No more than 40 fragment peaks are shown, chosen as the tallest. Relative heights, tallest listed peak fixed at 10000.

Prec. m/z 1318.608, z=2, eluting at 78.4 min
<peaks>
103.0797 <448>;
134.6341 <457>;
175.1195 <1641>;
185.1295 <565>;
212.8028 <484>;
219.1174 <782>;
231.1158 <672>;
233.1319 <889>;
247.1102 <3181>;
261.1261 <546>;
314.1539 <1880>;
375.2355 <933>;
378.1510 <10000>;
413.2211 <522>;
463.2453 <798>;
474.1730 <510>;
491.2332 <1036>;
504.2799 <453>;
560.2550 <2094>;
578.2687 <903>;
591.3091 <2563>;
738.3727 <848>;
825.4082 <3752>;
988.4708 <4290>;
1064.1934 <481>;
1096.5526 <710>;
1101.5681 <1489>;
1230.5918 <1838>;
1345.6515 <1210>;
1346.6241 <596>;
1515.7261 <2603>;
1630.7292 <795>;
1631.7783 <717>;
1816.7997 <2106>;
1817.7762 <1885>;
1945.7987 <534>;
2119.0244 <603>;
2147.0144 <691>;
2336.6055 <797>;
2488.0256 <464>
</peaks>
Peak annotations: 175.12 (y1), 375.24 (y3), 504.28 (y4), 591.31 (y5), 738.37 (y6), 825.41 (y7), 988.47 (y8), 1101.57 (y9), 1230.59 (y10), 1345.65 (y11), 1515.73 (y13), 1630.73 (y14), 1816.80 (y16), 247.11 (b2), 378.15 (b3), 491.23 (b4), 578.27 (b5), 314.15 (b3-CH4SO), 560.26 (b5-H2O), 219.12 (a2), 231.12 (int VM)
Call: M(ox)VMISLEGEDGLDEIYSFSESLR
Confidence: 65%
Competing matches: MVM(ox)ISLEGEDGLDEIYSFSESLR (prob. 35%)
These differ only in where the modification sits.
From protein: X-ray repair cross-complementing protein 5 (XRCC5, P13010)

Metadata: The sample was prepared from Homo sapiens. Conditions of this sample: run type: fraction series; material: kidney cortex biopsy, pooled; fraction: gel slice 09. Digestion enzyme: trypsin. Source instrument: Q Exactive HF.